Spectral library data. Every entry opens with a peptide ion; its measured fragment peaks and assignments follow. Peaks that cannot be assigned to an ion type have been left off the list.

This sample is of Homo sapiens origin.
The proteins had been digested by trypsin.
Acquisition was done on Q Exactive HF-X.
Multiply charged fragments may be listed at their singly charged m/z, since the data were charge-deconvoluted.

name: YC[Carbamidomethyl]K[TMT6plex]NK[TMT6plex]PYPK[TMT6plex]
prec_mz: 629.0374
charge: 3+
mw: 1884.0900
mz_values: [136.076, 230.171, 376.277, 473.330, 636.393, 733.447, 795.404, 1090.705, 1124.667, 1152.662, 1722.040]
intensity_values: [83, 999, 146, 816, 65, 359, 97, 56, 295, 239, 47]
ann: ["imm Y", "whole tag", "y1", "y2", "y3", "y4", "b4", "y5", "a5", "b5", "y8"]
Assignment confidence: very high

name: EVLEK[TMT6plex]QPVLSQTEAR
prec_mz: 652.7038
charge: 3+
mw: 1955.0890
mz_values: [101.071, 102.055, 158.093, 175.120, 201.124, 211.108, 229.119, 230.171, 246.157, 600.394, 615.369, 691.339, 728.455, 804.424, 828.505, 903.494, 1000.546, 1485.868]
intensity_values: [136, 110, 85, 351, 582, 78, 241, 999, 220, 249, 153, 281, 128, 410, 101, 114, 589, 84]
ann: ["imm Q", "a1", "y1-NH3", "y1", "a2", "b2-H2O", "b2", "whole tag", "y2", "internal LEK[TMT6plex]", "internal EK[TMT6plex]Q", "y6", "internal LEK[TMT6plex]Q", "y7", "b5", "y8", "y9", "y11"]
Assignment confidence: very high

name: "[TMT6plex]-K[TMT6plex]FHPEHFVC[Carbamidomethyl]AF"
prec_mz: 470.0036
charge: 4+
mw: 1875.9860
mz_values: [110.072, 120.081, 133.043, 166.087, 227.103, 230.171, 237.124, 257.140, 267.109, 285.136, 346.152, 364.162, 587.430, 706.503, 734.498, 843.562, 871.558, 968.612, 1069.658, 1097.653, 1206.717, 1234.713, 1381.783, 1382.783]
intensity_values: [418, 999, 124, 266, 20, 60, 29, 35, 22, 19, 19, 47, 34, 42, 69, 204, 564, 35, 238, 926, 762, 934, 43, 66]
ann: ["imm H", "imm F", "imm C(cam)", "y1", "internal PE", "whole tag", "y2", "internal FH-CO", "internal EH", "internal FH", "internal HPE-H2O", "internal HPE", "b1", "a2", "b2", "a3", "b3", "b4", "a5", "b5", "a6", "b6", "b7", "b7 isotope"]
Assignment confidence: very high

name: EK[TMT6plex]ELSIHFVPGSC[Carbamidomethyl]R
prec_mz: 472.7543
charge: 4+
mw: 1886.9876
mz_values: [102.055, 110.071, 120.081, 175.119, 230.171, 257.141, 285.136, 318.124, 320.173, 338.183, 422.182, 469.299, 479.204, 485.251, 487.309, 559.230, 576.257, 598.341, 616.353, 675.326, 798.459, 822.395, 911.544]
intensity_values: [261, 999, 248, 261, 854, 112, 160, 74, 86, 176, 72, 265, 294, 65, 226, 106, 821, 176, 107, 147, 136, 208, 147]
ann: ["a1", "imm H", "imm F", "y1", "whole tag", "internal HF-CO", "internal HF", "y2-NH3", "internal SIH-H2O", "internal SIH", "y3", "b2-H2O", "y4", "internal SIHF", "b2", "y5-NH3", "y5", "b3-H2O", "b3", "y6", "b5-H2O", "y7", "b6-H2O"]
Assignment confidence: very high

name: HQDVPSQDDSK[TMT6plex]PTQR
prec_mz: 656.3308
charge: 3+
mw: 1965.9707
mz_values: [101.071, 110.071, 112.087, 175.119, 185.092, 230.171, 244.094, 248.115, 249.099, 266.125, 363.142, 381.153, 473.288, 480.221, 501.279, 735.881, 1060.597]
intensity_values: [57, 999, 57, 160, 46, 143, 121, 62, 204, 222, 76, 200, 103, 87, 139, 55, 192]
ann: ["imm Q", "imm H", "imm R-NH3", "y1", "internal PS", "whole tag", "internal QD", "b2-H2O", "b2-NH3", "b2", "b3-H2O", "b3", "y6(2+)", "b4", "y4", "y11-NH3(2+)", "y7"]
Assignment confidence: very high

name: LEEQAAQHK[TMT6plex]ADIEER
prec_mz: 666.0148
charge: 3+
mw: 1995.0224
mz_values: [101.071, 102.055, 110.072, 112.087, 158.093, 175.120, 200.104, 215.140, 230.171, 240.099, 241.083, 243.135, 258.109, 259.094, 304.163, 311.136, 329.147, 372.177, 544.331, 546.290, 661.316, 681.390, 732.355, 1089.614, 1226.672, 1337.709, 1425.770, 1496.808, 1607.842, 1736.892]
intensity_values: [186, 272, 190, 82, 90, 812, 115, 917, 639, 248, 142, 651, 203, 120, 734, 184, 80, 120, 67, 729, 97, 90, 292, 429, 999, 293, 709, 741, 307, 131]
ann: ["imm Q", "imm E", "imm H", "imm R-NH3", "y1-NH3", "y1", "internal QA", "a2", "whole tag", "internal EQ-H2O", "internal EE-H2O", "b2", "internal EQ", "internal EE", "y2", "internal EQA-H2O", "internal EQA", "b3", "internal K[TMT6plex]AD", "y4", "y5", "internal HK[TMT6plex]AD", "y6", "y7", "y8", "y9-NH3", "y10", "y11", "y12-NH3", "y13-NH3"]
Assignment confidence: very high